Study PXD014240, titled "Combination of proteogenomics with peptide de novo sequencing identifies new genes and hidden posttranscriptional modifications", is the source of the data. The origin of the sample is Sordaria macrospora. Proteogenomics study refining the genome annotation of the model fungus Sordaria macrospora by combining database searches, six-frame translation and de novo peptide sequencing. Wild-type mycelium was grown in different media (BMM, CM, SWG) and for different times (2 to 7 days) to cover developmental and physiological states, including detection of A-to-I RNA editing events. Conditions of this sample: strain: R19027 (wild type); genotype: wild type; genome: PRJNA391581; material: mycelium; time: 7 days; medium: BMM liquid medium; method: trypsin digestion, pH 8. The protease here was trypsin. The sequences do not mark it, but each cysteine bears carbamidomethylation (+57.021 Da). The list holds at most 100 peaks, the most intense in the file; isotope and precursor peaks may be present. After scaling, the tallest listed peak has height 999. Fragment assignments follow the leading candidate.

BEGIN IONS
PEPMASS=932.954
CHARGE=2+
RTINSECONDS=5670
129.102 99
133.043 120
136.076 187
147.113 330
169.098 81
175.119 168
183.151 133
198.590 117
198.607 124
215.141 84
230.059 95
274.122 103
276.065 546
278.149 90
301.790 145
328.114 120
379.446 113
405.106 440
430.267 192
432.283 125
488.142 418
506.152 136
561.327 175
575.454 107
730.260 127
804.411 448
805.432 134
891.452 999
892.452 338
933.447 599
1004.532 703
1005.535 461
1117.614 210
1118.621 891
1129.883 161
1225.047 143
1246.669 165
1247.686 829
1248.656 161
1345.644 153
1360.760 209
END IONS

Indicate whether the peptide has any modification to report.
No modifications to list.

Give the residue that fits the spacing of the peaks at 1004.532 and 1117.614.
Gap 113.082: leucine or isoleucine (L/I), residue mass 113.084.

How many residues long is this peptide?
Number of residues: 16.

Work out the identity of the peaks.
129.10 y1-H2O+
133.04 a1+
147.11 y1+
276.07 b2+
405.11 b3+
432.28 y4+
488.14 b4-H2O+
506.15 b4+
561.33 y5+
730.26 b6-H2O+
804.41 y7+
891.45 y8+
892.45 y8+ 13C
1004.53 y9+
1005.54 y9+ 13C
1117.61 y10+
1246.67 y11+

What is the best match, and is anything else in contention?
CDETLELLSGWESVVK (prob. 99%)

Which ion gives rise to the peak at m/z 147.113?
That's y1+ at m/z 147.113, in other words the last residue (K), charge 1+.

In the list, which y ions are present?
y1, y4, y5, y7, y8, y9, y10 and y11.

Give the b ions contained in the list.
b2, b3 and b4.